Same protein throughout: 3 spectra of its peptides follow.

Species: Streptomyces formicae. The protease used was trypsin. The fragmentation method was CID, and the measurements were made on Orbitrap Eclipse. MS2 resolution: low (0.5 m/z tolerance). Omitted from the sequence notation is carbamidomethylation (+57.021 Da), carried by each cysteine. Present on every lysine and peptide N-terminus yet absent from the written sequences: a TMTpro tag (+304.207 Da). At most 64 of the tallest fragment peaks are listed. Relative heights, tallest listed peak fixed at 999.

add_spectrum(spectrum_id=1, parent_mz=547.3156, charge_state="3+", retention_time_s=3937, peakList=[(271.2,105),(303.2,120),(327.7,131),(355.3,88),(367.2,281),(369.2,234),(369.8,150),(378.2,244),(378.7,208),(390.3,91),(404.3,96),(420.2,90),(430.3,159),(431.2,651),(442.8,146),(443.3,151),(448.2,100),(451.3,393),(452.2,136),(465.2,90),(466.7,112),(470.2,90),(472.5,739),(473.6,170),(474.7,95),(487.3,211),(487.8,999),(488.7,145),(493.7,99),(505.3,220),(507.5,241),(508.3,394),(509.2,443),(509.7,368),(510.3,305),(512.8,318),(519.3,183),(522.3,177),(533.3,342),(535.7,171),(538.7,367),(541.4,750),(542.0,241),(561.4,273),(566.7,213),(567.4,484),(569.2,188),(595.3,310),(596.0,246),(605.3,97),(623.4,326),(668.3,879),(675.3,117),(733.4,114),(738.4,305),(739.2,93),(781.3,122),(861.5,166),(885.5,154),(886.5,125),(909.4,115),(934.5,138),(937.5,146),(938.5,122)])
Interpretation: VHLTFDDGK (prob. 99%)
Marked peaks:
b2++: 271.2
b4++: 378.2
b1+: 404.3
y1+: 451.3
y1+ 13C: 452.2
y6++: 493.7
y2+: 508.3
b6++: 509.2
b7++: 566.7
b8++: 595.3
y3+: 623.4
y4+: 738.4
y4+ 13C: 739.2
y5+: 885.5

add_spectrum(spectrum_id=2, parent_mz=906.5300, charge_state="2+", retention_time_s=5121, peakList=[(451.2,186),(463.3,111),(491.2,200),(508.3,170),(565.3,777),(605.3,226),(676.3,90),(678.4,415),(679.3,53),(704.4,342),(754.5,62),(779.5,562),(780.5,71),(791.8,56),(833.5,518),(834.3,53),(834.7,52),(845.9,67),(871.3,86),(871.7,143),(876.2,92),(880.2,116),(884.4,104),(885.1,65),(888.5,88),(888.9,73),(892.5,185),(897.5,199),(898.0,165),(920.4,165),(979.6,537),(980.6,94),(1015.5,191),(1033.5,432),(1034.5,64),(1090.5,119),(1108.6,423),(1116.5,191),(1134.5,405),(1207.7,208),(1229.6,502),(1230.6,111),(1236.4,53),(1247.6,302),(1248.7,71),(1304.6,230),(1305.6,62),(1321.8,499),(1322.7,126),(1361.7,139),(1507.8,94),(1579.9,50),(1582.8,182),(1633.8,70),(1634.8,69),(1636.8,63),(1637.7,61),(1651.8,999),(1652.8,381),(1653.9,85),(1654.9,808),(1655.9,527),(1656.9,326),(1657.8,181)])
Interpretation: WNVESLTLGGK (prob. 99%)
Marked peaks:
y1+: 451.2
a1+: 463.3
b1+: 491.2
y2+: 508.3
y3+: 565.3
b2+: 605.3
a3+: 676.3
y4+: 678.4
y4+ 13C: 679.3
b3+: 704.4
y5+: 779.5
y5+ 13C: 780.5
b4+: 833.5
b4+ 13C: 834.3
y6+: 892.5
precursor-H2O++: 897.5
b5+: 920.4
y7+: 979.6
y7+ 13C: 980.6
b6-H2O+: 1015.5
b6+: 1033.5
b6+ 13C: 1034.5
y8-H2O+: 1090.5
y8+: 1108.6
b7-H2O+: 1116.5
b7+: 1134.5
y9+: 1207.7
b8-H2O+: 1229.6
b8+: 1247.6
b8+ 13C: 1248.7
b9+: 1304.6
b9+ 13C: 1305.6
y10+: 1321.8
y10+ 13C: 1322.7
b10+: 1361.7

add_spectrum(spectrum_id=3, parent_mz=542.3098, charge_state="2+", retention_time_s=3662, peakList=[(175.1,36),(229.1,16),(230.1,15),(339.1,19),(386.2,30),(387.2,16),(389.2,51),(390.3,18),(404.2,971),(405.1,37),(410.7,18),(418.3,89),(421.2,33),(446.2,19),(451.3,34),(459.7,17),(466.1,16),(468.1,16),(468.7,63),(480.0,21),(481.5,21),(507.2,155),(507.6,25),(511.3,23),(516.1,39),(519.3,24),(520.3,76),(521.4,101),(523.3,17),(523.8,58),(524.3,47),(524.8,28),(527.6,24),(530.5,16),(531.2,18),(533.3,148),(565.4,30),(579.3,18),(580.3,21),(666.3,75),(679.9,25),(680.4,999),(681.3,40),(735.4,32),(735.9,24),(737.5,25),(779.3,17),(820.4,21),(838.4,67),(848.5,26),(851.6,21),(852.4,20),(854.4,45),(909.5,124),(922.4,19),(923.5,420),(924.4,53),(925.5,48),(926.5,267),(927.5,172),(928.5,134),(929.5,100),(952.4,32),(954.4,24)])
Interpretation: LFDGTAR (prob. 99%)
Marked peaks:
y1+: 175.1
y4-H2O+: 386.2
y4+: 404.2
y4+ 13C: 405.1
b1+: 418.3
y5+: 519.3
precursor-H2O++: 533.3
b2+: 565.4
y6+: 666.3
b3+: 680.4
b3+ 13C: 681.3
b4+: 737.5
b5-H2O+: 820.4
b5+: 838.4
b6+: 909.5

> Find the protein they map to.
DUF306 domain-containing protein (KY5_3889c, A0A291QBP1).

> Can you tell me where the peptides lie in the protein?
WNVESLTLGGK (51-61), VHLTFDDGK (191-199), LFDGTAR (246-252).

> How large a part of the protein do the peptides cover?
In residues: 27 of 290, or 9%.